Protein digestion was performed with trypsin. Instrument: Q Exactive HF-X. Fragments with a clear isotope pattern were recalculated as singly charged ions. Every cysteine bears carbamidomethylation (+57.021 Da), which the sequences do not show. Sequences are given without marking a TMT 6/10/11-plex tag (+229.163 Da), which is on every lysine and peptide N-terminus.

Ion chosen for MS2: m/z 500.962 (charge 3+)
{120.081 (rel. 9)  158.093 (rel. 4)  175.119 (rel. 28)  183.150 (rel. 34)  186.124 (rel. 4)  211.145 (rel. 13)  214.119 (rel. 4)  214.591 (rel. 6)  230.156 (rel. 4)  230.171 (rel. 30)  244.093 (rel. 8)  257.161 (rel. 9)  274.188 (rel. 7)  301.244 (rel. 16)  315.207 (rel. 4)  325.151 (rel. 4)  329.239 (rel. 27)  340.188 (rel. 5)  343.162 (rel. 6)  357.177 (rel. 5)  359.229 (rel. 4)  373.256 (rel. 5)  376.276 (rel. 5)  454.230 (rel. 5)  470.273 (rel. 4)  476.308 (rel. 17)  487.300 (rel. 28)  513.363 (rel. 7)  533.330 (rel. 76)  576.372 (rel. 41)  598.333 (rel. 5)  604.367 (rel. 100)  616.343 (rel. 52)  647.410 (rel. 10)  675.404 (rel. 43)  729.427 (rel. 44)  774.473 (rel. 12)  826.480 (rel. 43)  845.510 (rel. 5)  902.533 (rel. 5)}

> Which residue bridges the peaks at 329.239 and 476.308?
The match is phenylalanine (F): gap 147.069, residue mass 147.068.

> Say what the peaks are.
y1 +R: 175.119
y2 +V: 274.188
y3 +V: 373.256
y4 +N: 487.300
y5 +E: 616.343
y6 +L: 729.427
y7 +P: 826.480
b1 +V: 329.239
b2 +F: 476.308
b3 +G: 533.330
b4 +A: 604.367
b5 +A: 675.404
y1-NH3: 158.093
y2-NH3: 257.161
y4-NH3: 470.273
y5-H2O: 598.333
a1: 301.244
a4: 576.372
a5: 647.410
internal PL-CO: 183.150
internal NV-CO: 186.124
internal PL: 211.145
internal NV: 214.119
internal EN: 244.093
internal ENV-H2O: 325.151
internal PLE: 340.188
internal ENV: 343.162
internal LEN: 357.177
internal PLEN: 454.230
F immonium: 120.081
whole tag: 230.171

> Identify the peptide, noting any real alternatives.
VFGAAPLENVVR (confident, 99%)

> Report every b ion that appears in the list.
b1, b2, b3, b4 and b5.

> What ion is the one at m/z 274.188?
The identity of the m/z 274.188 peak is y2: the last 2 residues (VR), charge 1+.